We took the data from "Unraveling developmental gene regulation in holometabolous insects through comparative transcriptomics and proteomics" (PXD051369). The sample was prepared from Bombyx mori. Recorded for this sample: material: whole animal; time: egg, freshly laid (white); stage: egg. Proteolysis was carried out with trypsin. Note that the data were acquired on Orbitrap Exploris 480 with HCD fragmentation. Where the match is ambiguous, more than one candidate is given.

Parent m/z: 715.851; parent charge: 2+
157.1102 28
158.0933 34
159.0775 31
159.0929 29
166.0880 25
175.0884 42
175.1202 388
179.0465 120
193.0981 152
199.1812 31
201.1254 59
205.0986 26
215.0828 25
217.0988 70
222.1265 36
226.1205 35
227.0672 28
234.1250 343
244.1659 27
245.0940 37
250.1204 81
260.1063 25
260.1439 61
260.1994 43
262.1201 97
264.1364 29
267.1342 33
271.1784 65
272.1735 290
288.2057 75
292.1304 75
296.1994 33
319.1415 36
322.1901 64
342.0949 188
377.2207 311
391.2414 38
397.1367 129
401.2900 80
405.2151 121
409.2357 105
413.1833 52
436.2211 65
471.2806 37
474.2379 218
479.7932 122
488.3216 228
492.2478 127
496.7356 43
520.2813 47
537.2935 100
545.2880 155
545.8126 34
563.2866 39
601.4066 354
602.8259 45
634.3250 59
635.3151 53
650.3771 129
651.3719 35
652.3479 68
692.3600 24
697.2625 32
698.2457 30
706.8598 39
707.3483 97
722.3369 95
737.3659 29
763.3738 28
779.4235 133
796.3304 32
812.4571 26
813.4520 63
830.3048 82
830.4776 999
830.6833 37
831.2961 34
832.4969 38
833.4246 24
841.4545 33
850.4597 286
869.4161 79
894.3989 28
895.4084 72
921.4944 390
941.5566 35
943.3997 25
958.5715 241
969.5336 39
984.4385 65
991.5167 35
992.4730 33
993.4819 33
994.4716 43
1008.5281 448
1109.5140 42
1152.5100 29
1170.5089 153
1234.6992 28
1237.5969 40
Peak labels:
ion	m/z
y1	175.12
y2	288.21
y3	401.29
y4	488.32
y5	601.41
y7	830.48
y8	958.57
y8++	479.79
y10++	602.83
b2	227.07
b3	342.09
b7	830.30
b8	943.40
y1-H2O	157.11
y1-NH3	158.09
y2-NH3	271.18
y7-NH3	813.45
y8-NH3	941.56
y8-NH3++	471.28
b6-H2O	697.26
b6-NH3	698.25
parent-H2O++	706.86
parent-NH3++	707.35
Match: (-17.03)-QDDMKNDLSLLR (firm)
Modified residues: cyclisation to pyroglutamate on the N-terminus | Formula: C59H99N17O22S | Stretches of unproven order: Q1-D2, N6-D7
Probable second peptide in the scan: NFGEDFSDEMLK (2+, m/z 716.31): y2 260.20, b2 262.12, b3 319.14, y3 391.24, y4 520.28, y5 635.32, y7 869.42, y8 984.44, y10 1170.51